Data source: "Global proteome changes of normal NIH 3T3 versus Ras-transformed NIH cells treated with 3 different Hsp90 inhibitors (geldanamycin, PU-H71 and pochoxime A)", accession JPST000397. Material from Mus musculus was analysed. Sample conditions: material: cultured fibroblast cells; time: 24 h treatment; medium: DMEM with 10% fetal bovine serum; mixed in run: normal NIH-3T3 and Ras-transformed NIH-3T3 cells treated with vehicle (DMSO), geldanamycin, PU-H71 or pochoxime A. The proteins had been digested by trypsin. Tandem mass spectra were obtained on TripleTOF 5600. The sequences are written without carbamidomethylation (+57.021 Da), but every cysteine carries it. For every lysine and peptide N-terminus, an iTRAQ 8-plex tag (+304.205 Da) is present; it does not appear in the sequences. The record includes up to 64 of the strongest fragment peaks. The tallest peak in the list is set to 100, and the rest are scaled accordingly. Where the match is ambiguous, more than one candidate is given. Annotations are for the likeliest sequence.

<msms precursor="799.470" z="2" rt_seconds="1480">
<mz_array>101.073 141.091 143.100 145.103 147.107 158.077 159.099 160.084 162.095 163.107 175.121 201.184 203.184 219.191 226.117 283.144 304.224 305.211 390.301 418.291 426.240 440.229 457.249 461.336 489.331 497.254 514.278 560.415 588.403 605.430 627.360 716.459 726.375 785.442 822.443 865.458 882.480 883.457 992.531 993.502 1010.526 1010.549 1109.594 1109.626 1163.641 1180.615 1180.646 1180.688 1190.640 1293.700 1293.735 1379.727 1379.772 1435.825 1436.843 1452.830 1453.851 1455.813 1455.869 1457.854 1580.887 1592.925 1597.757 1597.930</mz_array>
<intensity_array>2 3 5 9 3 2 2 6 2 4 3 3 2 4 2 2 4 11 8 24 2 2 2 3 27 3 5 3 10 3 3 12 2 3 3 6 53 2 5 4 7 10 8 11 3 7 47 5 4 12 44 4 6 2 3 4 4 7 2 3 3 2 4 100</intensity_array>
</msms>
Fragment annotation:
1597.93	precursor
882.48	y9
1180.65	y12
489.33	b2
418.29	b1
716.46	b4
305.21	whole tag
588.40	b3
390.30	a1
1109.59	y11
1010.53	y10
865.46	y9-NH3
514.28	y5
992.53	y10-H2O
993.50	y10-NH3
627.36	y6
560.42	a3
461.34	a2
497.25	y5-NH3
175.12	y1
440.23	y4-NH3
457.25	y4
226.12	internal-QP
Top candidate: IAVQPGTLGPQGR [secure, 99%]
Modifications: only the fixed ones | Theoretical neutral mass: 1596.9254 Da | Explained intensity: 63% | Backbone bonds with an ion: 8 of 12 | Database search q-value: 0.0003 | Source protein: Collagen alpha-2(IV) chain (Col4a2, P08122) | Protein positions: 1392-1404 | Organism: Mus musculus | Order not shown by the fragments: P5-T7, P10-G12